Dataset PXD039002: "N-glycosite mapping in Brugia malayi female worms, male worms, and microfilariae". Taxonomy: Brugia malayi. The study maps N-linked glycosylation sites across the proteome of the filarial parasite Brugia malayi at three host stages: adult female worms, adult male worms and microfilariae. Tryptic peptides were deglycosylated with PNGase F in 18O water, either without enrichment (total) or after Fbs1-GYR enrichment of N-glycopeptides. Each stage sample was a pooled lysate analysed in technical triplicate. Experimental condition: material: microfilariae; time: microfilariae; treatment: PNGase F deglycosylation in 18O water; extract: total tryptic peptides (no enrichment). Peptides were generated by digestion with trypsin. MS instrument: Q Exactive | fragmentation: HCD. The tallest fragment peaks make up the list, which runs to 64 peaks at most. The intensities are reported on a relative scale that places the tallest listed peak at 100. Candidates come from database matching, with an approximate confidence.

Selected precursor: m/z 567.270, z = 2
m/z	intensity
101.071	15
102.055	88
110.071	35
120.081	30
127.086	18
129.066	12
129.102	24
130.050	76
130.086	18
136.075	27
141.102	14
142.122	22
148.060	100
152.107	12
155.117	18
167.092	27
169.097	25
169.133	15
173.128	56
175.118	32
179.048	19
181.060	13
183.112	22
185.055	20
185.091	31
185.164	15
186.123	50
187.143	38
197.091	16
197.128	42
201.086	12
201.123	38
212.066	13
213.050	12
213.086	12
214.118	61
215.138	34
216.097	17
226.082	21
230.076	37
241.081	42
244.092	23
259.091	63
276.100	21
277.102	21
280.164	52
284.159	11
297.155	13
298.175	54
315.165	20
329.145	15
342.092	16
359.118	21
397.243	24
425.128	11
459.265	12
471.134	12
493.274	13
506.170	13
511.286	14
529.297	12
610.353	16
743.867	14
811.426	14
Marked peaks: imm. E 102.06, y1-H2O 130.05, y1 148.06, a2 187.14, b2-H2O 197.13, b2 215.14, y2-H2O 259.09, y2 277.10, internal TVN-H2O 297.16, b3-H2O 298.18, internal TVN 315.17, internal NVD 329.15, internal DNE 359.12, b4-H2O 397.24, y4 506.17, b5-H2O 511.29, b5 529.30, b6-H2O 610.35
Best match: LTTVNVDNEE (99%)
PTMs: none
Calculated monoisotopic mass: 1132.5248 Da
Bonds covered: 5 of 9
Taxon: Brugia malayi
Observed mass: 1132.525 Da
Order not shown by the fragments: L1-T2, T3-N5, D7-N8